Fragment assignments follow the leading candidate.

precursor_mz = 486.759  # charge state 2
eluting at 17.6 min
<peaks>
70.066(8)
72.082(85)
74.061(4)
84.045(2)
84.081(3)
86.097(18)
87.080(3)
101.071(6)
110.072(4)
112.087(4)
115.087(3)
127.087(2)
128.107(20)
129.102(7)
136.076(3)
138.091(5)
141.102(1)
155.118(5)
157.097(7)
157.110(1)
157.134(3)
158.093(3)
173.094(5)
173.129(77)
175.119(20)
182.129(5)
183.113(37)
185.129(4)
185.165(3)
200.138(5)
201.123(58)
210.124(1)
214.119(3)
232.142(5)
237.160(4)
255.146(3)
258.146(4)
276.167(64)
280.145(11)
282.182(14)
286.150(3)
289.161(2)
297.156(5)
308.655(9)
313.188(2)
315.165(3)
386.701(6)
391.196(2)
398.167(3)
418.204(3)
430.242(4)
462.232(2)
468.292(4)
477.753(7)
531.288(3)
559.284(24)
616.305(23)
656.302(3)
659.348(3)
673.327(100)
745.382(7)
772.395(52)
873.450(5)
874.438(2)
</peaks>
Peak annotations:
P immonium 70.066
V immonium 72.082
T immonium 74.061
R-NH3 immonium 112.087
int. VG-CO 129.102
int. VG 157.097
y1-H2O 157.110
y1-NH3 158.093
a2 173.129
y1 175.119
b2-H2O 183.113
b2 201.123
int. VGG 214.119
int. TVG 258.146
y2 276.167
y5 2+ 280.145
b3-H2O 282.182
y6 2+ 308.655
int. TVGG 315.165
y8 2+ 386.701
y3 391.196
y4 462.232
precursor-H2O 2+ 477.753
y5 559.284
y6 616.305
y7-NH3 656.302
y7 673.327
y8 772.395
y9 873.450
Peptide call: VTVGGPADTR, probability 99%
PTMs: none; Formula: C40H69N13O15; Explained intensity: 80%; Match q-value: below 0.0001; Taxon: Frankia alni

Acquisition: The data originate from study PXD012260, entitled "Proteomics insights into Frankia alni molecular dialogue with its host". Sample origin: Frankia alni ACN14a. Sample details: strain: ACN14a. The protease used was trypsin. The instrument used was Q Exactive.